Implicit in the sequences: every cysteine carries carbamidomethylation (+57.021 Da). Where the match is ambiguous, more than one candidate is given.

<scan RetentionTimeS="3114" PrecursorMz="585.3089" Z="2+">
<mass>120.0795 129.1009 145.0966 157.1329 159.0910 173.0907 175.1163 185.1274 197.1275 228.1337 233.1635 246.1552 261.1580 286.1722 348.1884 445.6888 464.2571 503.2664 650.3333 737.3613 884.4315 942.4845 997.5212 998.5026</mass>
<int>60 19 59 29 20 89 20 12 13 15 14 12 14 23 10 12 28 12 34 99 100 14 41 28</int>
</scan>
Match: TALFSWAFAR
Chance of being right: 99%
Modified residues: none
Calculated monoisotopic mass: 1168.6029 Da
Bonds covered: 7 of 9
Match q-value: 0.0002
Residues the ladder does not order: T1-A2, A7-F8
Fragment ions:
120.0795: immonium F
145.0966: a2
157.1329: internal AL-CO
159.0910: immonium W
173.0907: b2
175.1163: y1
185.1274: internal AL
233.1635: internal LF-CO
246.1552: y2
261.1580: internal LF
286.1722: b3
348.1884: internal LFS
464.2571: y4
650.3333: y5
737.3613: y6
884.4315: y7
997.5212: y8

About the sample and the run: Proteins were subjected to digestion with trypsin. Acquired on Orbitrap Exploris 480 with HCD.